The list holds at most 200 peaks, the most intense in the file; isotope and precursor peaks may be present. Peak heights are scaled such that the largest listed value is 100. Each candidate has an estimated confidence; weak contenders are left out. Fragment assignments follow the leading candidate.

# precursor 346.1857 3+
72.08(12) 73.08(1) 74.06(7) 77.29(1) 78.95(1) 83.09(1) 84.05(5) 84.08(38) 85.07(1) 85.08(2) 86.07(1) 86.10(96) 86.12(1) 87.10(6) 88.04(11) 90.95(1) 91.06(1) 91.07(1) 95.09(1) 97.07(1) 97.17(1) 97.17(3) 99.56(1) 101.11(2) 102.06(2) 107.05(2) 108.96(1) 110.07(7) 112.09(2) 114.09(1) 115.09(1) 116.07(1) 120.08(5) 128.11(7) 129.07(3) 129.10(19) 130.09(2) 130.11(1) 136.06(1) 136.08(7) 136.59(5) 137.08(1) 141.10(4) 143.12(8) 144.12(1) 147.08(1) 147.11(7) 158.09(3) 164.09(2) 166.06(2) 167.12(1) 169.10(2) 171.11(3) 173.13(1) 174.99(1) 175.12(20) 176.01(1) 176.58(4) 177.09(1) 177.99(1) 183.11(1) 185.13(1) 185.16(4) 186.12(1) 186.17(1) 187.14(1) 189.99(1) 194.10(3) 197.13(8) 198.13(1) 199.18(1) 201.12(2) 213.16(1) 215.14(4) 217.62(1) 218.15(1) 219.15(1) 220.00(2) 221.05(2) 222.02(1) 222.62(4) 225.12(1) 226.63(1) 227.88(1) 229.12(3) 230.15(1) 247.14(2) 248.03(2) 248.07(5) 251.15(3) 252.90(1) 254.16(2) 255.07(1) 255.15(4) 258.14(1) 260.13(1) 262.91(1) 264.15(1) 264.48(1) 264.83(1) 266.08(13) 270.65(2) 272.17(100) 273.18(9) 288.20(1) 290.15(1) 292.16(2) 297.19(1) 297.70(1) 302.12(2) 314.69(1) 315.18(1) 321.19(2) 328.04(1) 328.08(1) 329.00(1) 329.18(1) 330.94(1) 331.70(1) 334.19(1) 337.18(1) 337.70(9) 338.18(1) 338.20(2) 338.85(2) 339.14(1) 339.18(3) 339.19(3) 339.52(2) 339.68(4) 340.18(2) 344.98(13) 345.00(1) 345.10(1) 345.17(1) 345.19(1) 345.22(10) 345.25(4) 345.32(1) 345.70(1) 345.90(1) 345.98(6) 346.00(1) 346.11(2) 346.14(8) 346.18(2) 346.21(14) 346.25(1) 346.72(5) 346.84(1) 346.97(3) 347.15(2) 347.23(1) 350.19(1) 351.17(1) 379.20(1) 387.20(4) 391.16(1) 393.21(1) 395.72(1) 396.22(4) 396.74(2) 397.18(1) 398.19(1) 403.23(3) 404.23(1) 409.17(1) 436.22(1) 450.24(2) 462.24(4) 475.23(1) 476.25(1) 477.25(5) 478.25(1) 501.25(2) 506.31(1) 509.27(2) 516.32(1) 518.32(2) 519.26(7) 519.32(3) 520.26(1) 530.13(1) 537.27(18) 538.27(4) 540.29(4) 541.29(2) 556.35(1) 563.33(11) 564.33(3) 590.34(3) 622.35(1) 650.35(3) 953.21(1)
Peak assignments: y1+ at 175.12, y2+ at 272.17, y2++ at 136.59, y3+ at 387.20, y3++ at 194.10, b2+ at 292.16, b3+ at 393.21, b5+ at 537.27, b6+ at 650.35, y1-NH3+ at 158.09, y2-H2O+ at 254.16, y2-NH3+ at 255.15, b4-H2O+ at 462.24, b5-H2O+ at 519.26, b5-H2O++ at 260.13, a1+ at 101.11, a5+ at 509.27, a6+ at 622.35, parent+++ at 346.18, GL-CO internal at 143.12, GL internal at 171.11, LD-CO internal at 201.12, LD internal at 229.12, SGL internal at 258.14, YTSG internal at 409.17, immonium T at 74.06, immonium K-NH3 at 84.08, immonium L/I at 86.10, immonium D at 88.04, immonium R-NH3 at 112.09, immonium Y at 136.08, immonium K-NH3 isotope at 85.08, immonium L/I isotope at 87.10, immonium Y isotope at 137.08, GL-CO internal isotope at 144.12, y2+ isotope at 273.18, b5-H2O+ isotope at 520.26, b5+ isotope at 538.27
Matches: {"KYTSGLDPR": "95%"}
PTMs: none | Chemical formula: C45H73N13O15 | Matched intensity: 51% | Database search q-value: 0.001 | Source protein: FACT complex subunit spt16 (dre4, Q8IRG6) | Residues: 230-238 | Species: Drosophila melanogaster

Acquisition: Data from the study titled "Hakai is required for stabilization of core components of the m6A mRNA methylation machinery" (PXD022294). Organism of origin: Drosophila melanogaster. Sample conditions: strain: S2R+; material: cells; genotype: control knockdown (lacZ dsRNA). The digesting enzyme was trypsin. MS instrument: Q Exactive Plus | fragmentation: HCD.